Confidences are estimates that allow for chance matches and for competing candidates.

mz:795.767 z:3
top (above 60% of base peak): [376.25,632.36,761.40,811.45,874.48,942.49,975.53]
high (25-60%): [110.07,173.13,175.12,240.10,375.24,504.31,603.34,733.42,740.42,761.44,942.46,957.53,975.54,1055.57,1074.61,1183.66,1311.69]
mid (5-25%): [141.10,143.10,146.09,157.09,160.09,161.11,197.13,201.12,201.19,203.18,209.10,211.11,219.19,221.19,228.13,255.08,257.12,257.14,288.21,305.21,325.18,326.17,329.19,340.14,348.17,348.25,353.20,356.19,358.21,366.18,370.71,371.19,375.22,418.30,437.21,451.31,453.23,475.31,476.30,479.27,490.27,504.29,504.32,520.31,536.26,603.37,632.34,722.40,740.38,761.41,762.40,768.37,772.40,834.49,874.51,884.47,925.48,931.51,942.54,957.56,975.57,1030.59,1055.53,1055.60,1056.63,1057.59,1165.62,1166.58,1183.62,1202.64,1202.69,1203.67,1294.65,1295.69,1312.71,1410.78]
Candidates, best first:
* [iTRAQ8plex]-AQQEITVQQLMAHLDSIR | 0.99
Chemical formula: C95[13C]7H173N30[15N]O32S
Share of listed intensity explained: 50%
Backbone bonds with an ion: 17 of 17
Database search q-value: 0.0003
Protein: Coiled-coil domain-containing protein 90B, mitochondrial (Ccdc90b, Q8C3X2)
Annotated peaks: 376.25 (b1), 874.48 (b5), 811.45 (y7), 632.36 (b3), 942.49 (y8), 175.12 (y1), 375.24 (y3), 740.42 (y6), 504.31 (b2), 957.53 (b6-H2O), 1055.57 (y9), 603.34 (y5), 1074.61 (b7), 1311.69 (y11), 110.07 (immonium H), 975.54 (b6), 490.27 (y4), 1312.71 (b9-H2O), 1057.59 (b7-NH3), 761.41 (b4), 209.10 (internal AH), 722.40 (y6-H2O), 305.21 (whole tag), 358.21 (y3-NH3), 371.19 (internal QEI), 1410.78 (y12), 288.21 (y2), 366.18 (internal HLD), 1294.65 (y11-NH3), 1166.58 (y10-NH3), 228.13 (internal VQ), 348.25 (a1), 370.71 (y6++), 1165.62 (y10-H2O), 1183.62 (y10), 340.14 (internal MAH)

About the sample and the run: Sample from Mus musculus. Experimental condition: material: cultured fibroblast cells; time: 24 h treatment; medium: DMEM with 10% fetal bovine serum; mixed in run: normal NIH-3T3 and Ras-transformed NIH-3T3 cells treated with vehicle (DMSO), geldanamycin, PU-H71 or pochoxime A. The proteins were cleaved with trypsin. Instrument | TripleTOF 5600.